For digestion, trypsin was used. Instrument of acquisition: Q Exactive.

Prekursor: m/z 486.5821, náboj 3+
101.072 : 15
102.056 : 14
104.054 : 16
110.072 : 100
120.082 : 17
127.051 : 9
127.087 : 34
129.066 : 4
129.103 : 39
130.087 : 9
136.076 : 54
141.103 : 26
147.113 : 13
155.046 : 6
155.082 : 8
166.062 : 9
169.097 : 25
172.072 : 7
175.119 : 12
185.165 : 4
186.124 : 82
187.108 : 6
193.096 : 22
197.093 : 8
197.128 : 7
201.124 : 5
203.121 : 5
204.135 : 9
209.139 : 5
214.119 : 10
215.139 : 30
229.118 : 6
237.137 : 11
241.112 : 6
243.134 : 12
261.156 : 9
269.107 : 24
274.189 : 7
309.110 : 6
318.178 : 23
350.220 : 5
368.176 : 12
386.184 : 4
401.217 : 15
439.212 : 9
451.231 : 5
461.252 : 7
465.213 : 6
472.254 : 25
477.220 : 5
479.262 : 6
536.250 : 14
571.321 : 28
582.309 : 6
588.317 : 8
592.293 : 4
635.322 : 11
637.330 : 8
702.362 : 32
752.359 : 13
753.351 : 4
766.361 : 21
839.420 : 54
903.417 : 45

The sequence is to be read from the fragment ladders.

The precursor has m/z 486.5821 and charge 3+, which gives a neutral mass of 1456.724 Da.

y-ion series, C-terminus onward, starting at 19.018 (water plus a proton):
y1 147.113: +128.095 = K
y2 204.135: +57.022 = G
y3 261.156: +57.021 = G
y4 318.178: +57.022 = G
y5 465.213: +147.035 = M(+15.99)
y6 536.250: +71.037 = A
y7 635.322: +99.072 = V
y8 766.361: +131.039 = M
y9 903.417: +137.056 = H
Step from the final y ion to the whole peptide (MH+): 554.31 = a stretch that the mass alone does not identify

From these steps alone: {554.31}HMVAM(+15.99)GGGK.

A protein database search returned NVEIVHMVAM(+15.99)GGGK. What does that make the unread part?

554.31 Da is NVEIV, whose residues add up to 554.306.
Whole peptide: calculated 1456.717 Da, measured 1456.724.

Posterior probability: 99%
Interpreted peaks: 102.056 -> E immonium, 104.054 -> M immonium, 110.072 -> H immonium, 129.103 -> y1-18, 130.087 -> y1-17, 147.113 -> y1, 172.072 -> int GGG, 186.124 -> a2, 187.108 -> y2-17, 197.093 -> b2-17, 204.135 -> y2, 214.119 -> b2, 261.156 -> y3, 318.178 -> y4, 350.220 -> int IVH, 368.176 -> int VHM, 401.217 -> y5-64, 439.212 -> int HMVA, 465.213 -> y5, 472.254 -> y6-64, 479.262 -> int EIVH, 536.250 -> y6, 571.321 -> y7-64, 635.322 -> y7, 702.362 -> y8-64, 766.361 -> y8, 839.420 -> y9-64, 903.417 -> y9